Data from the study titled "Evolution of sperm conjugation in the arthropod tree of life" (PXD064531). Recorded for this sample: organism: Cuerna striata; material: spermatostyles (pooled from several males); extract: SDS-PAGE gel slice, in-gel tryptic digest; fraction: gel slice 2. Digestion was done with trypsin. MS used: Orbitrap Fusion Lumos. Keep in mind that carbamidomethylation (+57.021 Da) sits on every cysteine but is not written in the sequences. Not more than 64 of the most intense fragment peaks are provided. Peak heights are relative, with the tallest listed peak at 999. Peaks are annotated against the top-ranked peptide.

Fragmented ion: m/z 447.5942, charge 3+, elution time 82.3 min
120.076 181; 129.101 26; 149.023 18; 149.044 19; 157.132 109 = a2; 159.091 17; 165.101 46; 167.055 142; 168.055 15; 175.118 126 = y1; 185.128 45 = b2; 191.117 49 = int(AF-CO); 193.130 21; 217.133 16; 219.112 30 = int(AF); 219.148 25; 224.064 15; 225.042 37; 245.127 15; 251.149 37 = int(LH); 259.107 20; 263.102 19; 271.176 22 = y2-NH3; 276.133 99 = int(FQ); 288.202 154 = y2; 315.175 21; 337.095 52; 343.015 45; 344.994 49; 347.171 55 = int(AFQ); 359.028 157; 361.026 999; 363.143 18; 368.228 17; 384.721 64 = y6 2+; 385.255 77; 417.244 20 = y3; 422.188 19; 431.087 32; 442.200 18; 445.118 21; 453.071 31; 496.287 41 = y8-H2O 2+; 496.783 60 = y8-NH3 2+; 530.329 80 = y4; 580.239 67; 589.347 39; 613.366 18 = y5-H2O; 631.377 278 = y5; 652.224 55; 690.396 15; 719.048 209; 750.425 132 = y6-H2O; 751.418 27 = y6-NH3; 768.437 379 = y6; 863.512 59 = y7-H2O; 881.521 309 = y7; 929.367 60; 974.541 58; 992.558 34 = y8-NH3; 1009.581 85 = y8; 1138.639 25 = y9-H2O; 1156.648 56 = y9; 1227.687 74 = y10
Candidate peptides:
1. LAFQLHTLELR	99%
Modifications: none
Monoisotopic mass: 1339.7612 Da
Precursor mass error: -0.3 ppm
Matched intensity: 48%
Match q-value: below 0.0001
Protein match: Dynein regulatory complex subunit 7 (g.12606, A0A1B6EYQ7)
Residues: 532-542
Observed mass: 1339.761 Da